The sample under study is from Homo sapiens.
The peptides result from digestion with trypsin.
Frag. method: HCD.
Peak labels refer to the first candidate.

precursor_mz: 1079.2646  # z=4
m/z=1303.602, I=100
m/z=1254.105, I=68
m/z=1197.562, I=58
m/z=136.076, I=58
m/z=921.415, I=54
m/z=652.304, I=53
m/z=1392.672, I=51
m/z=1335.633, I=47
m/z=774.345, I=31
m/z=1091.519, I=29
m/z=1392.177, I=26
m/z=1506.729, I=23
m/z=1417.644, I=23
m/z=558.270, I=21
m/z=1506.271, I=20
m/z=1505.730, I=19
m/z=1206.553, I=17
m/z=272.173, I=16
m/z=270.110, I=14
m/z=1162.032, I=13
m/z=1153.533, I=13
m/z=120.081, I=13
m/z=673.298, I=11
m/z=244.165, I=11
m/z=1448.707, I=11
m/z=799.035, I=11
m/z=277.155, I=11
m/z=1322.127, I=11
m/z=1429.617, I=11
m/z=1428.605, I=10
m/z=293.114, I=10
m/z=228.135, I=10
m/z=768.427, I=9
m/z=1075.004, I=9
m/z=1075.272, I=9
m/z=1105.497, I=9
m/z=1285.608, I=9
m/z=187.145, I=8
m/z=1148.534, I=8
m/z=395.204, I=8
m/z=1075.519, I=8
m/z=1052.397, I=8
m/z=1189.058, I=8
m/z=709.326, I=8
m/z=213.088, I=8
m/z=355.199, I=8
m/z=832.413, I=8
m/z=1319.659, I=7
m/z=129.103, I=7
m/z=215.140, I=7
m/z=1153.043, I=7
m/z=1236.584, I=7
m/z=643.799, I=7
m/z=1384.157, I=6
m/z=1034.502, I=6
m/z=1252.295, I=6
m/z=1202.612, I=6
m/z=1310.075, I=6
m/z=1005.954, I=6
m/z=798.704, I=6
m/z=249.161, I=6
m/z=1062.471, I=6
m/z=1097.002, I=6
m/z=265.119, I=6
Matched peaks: 395.20 is y3 +YGR, 558.27 is y4 +Y, 673.30 is y5 +D, 774.35 is y6 +T, 921.42 is y7 +F, 1034.50 is y8 +L, 1091.52 is y9 +G, 1206.55 is y10 +D, 1303.60 is y11 +P, 652.30 is y11++, 1417.64 is y12 +N, 709.33 is y12++, 1105.50 is b19++, 1162.03 is b20++ +I, 1197.56 is b21++ +A, 798.70 is b21+++, 1254.11 is b22++ +I, 1335.63 is b23++ +Y, 1392.18 is b24++ +L, 1448.71 is b25++ +L, 1505.73 is b26++ +N, 1285.61 is y11-H2O, 643.80 is y11-NH3++, 1319.66 is y23-NH3++, 1153.04 is b20-H2O++, 1153.53 is b20-NH3++, 1189.06 is b21-NH3++, 213.09 is PD internal, 228.14 is LN internal, 249.16 is YI-CO internal, 270.11 is PDG internal, 277.16 is YI internal, 120.08 is imm(F), 136.08 is imm(Y), 799.04 is b21+++ 13C, 1392.67 is b24++ 13C
Ranking:
  VYYNAGPKDEDQDYIVDHSIAIYLLNPDGLFTDYYGR with an M+1 precursor (90%)
PTMs: none
Calculated monoisotopic mass: 4312.0277 Da
Bond coverage: 16 of 36
Precursor neutral mass: 4313.029 Da (M+1 peak)